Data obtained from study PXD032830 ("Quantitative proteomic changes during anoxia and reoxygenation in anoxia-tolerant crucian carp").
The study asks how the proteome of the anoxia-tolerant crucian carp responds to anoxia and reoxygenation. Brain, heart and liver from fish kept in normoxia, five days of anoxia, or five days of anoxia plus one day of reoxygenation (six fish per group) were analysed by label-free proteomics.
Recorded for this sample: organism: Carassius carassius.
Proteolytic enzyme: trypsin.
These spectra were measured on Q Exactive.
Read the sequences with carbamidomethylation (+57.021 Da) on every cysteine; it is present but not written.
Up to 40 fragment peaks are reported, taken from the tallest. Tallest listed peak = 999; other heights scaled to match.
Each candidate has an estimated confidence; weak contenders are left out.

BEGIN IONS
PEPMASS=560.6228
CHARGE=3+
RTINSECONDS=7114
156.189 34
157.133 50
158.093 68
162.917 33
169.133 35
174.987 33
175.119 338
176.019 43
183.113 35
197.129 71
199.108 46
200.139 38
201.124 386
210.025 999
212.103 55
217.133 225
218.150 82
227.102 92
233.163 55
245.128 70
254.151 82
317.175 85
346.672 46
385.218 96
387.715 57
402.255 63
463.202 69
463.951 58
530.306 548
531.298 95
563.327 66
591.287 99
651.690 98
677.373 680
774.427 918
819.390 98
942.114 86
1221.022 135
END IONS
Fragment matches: 175.12 y1+ +R | 530.31 y4+ +QNL | 677.37 y5+ +F | 774.43 y6+ +P | 387.72 y6++ | 819.39 b6+ | 158.09 y1-NH3+ | 385.22 y3-NH3+ | 201.12 a2+ | 217.13 internal PF-CO | 245.13 internal PF
Best match: DIKWEFSPFQNLR
P(correct): 45%
Also possible: DLKWEFSPFQNLR, probability 45%
The sequence fits with Ile and with Leu.
Measured neutral mass: 1678.847 Da